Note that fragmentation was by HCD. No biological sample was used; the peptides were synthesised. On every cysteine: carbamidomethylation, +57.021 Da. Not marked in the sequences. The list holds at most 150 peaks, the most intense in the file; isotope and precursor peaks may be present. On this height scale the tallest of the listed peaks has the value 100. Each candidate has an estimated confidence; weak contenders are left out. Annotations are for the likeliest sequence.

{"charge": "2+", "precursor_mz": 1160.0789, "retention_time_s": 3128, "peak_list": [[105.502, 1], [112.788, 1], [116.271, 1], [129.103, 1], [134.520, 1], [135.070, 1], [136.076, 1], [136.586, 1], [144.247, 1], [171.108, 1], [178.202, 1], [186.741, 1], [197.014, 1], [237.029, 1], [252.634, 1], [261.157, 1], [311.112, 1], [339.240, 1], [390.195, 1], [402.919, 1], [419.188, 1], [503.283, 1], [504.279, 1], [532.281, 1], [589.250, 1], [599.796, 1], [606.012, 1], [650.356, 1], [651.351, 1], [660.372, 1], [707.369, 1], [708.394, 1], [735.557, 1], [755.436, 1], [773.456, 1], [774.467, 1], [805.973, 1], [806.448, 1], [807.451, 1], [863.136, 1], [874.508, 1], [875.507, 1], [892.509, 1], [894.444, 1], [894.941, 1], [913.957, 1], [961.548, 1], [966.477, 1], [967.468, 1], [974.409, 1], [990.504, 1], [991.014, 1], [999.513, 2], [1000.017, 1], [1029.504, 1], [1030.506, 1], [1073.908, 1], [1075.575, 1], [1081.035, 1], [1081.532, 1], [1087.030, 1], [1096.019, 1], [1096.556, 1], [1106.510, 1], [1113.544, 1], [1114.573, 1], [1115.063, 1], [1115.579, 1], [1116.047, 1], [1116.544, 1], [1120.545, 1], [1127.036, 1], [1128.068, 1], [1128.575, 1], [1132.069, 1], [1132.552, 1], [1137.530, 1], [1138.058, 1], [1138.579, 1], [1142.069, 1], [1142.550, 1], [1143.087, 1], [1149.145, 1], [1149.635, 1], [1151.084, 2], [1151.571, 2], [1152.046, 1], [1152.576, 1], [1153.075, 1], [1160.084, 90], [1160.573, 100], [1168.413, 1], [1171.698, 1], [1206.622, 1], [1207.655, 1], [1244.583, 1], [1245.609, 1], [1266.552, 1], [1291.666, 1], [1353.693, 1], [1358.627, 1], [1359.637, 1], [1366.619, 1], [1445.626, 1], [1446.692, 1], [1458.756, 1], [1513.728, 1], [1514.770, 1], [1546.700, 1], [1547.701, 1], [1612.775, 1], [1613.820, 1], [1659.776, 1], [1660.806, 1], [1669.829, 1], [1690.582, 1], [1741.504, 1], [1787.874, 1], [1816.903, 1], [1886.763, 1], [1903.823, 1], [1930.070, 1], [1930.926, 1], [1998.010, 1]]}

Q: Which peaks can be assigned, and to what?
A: 261.157 (y3 +GGK), 390.195 (y4 +E), 503.283 (y5 +L), 650.356 (y6 +F), 707.369 (y7 +G), 806.448 (y8 +V), 966.477 (y9 +C), 1113.544 (y10 +F), 1244.583 (y11 +M), 1358.627 (y12 +N), 1546.700 (y14 +TS), 1659.776 (y15 +I), 1787.874 (y16 +K), 894.444 (y16++), 1998.010 (y18 +PL), 999.513 (y18++), 1081.035 (y19++ +Y), 419.188 (b4), 532.281 (b5 +L), 660.372 (b6 +K), 773.456 (b7 +I), 874.508 (b8 +T), 961.548 (b9 +S), 1075.575 (b10 +N), 1206.622 (b11 +M), 1353.693 (b12 +F), 1513.728 (b13 +C), 1612.775 (b14 +V), 1669.829 (b15 +G), 1816.903 (b16 +F), 1087.030 (b20++), 129.103 (y1-H2O), 990.504 (y18-H2O++), 1116.047 (y20-NH3++), 755.436 (b7-H2O), 504.279 (a5), 1151.084 (precursor-H2O++), 1151.571 (precursor-NH3++), 1160.084 (precursor++), 339.240 (int(PLK)), 136.076 (imm Y), 807.451 (y8 13C), 875.507 (b8 13C), 894.941 (y16++ 13C), 991.014 (y18-H2O++ 13C), 1000.017 (y18++ 13C), 1081.532 (y19++ 13C), 1116.544 (y20-NH3++ 13C), 1359.637 (y12 13C), 1547.701 (y14 13C)

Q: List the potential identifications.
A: ASYPLKITSNMFCVGFLEGGK
Estimated probability: 99%

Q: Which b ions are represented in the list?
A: b4, b5, b6, b7, b8, b9, b10, b11, b12, b13, b14, b15, b16 and b20.

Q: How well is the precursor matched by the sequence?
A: m/z calculated: 1160.0792. Resulting error: -0.3 ppm.